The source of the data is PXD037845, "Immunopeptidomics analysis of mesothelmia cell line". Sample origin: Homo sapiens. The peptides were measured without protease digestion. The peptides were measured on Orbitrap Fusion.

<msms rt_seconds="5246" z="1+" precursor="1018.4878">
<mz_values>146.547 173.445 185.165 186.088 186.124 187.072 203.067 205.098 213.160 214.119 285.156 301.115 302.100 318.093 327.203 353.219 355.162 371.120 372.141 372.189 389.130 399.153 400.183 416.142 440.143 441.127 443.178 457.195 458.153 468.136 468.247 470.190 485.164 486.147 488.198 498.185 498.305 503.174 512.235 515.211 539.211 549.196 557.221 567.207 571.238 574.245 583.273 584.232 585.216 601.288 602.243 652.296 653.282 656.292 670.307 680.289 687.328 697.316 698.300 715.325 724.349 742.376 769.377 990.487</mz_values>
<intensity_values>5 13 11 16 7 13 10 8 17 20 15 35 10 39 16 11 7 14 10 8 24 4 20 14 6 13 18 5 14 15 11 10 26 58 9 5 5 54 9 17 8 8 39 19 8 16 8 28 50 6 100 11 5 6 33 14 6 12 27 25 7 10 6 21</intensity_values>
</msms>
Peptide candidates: {"SDDANVLVW": "99%"}
Mods: none; Theoretical neutral mass: 1017.4767 Da; Intensity explained: 64%; Cleavages seen: 7 of 8; Measured neutral mass: 1017.481 Da; Residues the ladder does not order: S1-D2
Peaks accounted for: 602.243 = b6, 486.147 = b5-NH3, 503.174 = b5, 585.216 = b6-NH3, 318.093 = b3, 301.115 = DAN internal, 584.232 = b6-H2O, 698.300 = b7-NH3, 485.164 = b5-H2O, 715.325 = b7, 389.130 = b4, 214.119 = NV internal, 400.183 = DANV internal, 213.160 = VL internal, 327.203 = NVL internal, 574.245 = a6, 186.088 = AN internal, 285.156 = ANV internal, 371.120 = b4-H2O, 416.142 = DDAN internal, 187.072 = DA internal, 697.316 = b7-H2O, 185.165 = VL-CO internal, 302.100 = DDA internal, 203.067 = b2, 205.098 = y1, 186.124 = NV-CO internal, 687.328 = a7, 498.305 = y4-H2O